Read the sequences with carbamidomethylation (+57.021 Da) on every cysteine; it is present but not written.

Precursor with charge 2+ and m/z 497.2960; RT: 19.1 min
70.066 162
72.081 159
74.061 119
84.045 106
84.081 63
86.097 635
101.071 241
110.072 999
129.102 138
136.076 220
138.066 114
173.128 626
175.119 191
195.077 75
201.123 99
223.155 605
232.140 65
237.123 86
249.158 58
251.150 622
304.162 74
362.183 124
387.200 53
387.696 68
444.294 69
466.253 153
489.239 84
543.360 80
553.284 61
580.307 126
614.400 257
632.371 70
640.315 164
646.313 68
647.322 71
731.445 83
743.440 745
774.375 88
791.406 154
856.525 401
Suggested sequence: HLEAVVIGR
Confidence: 99%
PTMs: none
Monoisotopic mass: 992.5767 Da
Share of listed intensity explained: 60%
Protein match: Aprataxin (APTX, Q7Z2E3)
Position in protein: 35-43
Protein's organism: Homo sapiens
Precursor neutral mass: 992.577 Da
Matched peaks:
- immonium V, 72.081
- immonium E-H2O, 84.045
- immonium L/I, 86.097
- immonium H, 110.072
- y1, 175.119
- a2, 223.155
- y2, 232.140
- b2, 251.150
- b3-H2O, 362.183
- y4, 444.294
- y5, 543.360
- y6, 614.400
- y7, 743.440
- y8, 856.525

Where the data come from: Taxonomy: Homo sapiens. Sample details: run type: fraction series; strain: Hep3B; material: cells; health: hepatocellular carcinoma; method: Q Exactive, data-dependent LC-MS/MS; fraction: fraction 5. Fragmentation used: HCD.